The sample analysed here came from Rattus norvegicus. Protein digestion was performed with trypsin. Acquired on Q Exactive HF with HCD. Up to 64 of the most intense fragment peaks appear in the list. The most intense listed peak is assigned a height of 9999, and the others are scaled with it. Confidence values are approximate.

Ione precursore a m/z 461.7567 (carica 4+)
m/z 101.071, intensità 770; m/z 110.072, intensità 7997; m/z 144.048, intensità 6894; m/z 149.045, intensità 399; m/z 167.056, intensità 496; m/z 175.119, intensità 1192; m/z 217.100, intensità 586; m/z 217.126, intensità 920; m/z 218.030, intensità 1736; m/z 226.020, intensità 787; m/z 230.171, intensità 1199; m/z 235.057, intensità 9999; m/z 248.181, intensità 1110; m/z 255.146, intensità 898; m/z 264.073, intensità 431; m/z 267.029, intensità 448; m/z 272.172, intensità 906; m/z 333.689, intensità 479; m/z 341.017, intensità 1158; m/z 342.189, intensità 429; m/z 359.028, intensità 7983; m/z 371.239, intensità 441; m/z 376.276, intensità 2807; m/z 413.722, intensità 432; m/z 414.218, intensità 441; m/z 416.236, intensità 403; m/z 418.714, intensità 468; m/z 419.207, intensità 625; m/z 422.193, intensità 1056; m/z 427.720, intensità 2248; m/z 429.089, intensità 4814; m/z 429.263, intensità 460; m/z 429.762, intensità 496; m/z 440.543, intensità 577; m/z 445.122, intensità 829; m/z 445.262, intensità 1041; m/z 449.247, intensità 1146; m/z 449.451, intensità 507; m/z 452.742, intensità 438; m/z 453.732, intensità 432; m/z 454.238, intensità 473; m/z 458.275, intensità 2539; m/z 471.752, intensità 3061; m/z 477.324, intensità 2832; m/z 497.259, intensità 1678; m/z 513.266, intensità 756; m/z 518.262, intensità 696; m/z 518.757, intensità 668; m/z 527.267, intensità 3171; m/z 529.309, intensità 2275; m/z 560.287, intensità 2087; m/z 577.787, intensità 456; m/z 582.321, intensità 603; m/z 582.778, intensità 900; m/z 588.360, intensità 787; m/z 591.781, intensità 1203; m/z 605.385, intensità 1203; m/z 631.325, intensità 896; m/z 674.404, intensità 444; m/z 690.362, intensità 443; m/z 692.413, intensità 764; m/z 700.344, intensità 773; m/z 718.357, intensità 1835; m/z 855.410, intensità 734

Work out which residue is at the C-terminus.
Residue: lysine (K).

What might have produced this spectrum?
(tmt)-SQHTGNAQVSQTK(tmt) [very strong]

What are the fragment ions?
376.276 → y1+
477.324 → y2+
605.385 → y3+
692.413 → y4+
445.262 → b2+
582.321 → b3+
342.189 → b4++
427.720 → b6++
527.267 → b8++
588.360 → y3-NH3+
674.404 → y4-H2O+
418.714 → b6-H2O++
419.207 → b6-NH3++
454.238 → b7-H2O++
518.262 → b8-H2O++
518.757 → b8-NH3++
101.071 → immonium Q
110.072 → immonium H
230.171 → cleaved tag

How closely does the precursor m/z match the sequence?
Compared with the calculated m/z (461.7561), the error amounts to +1.3 ppm.

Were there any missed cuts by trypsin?
No site was missed.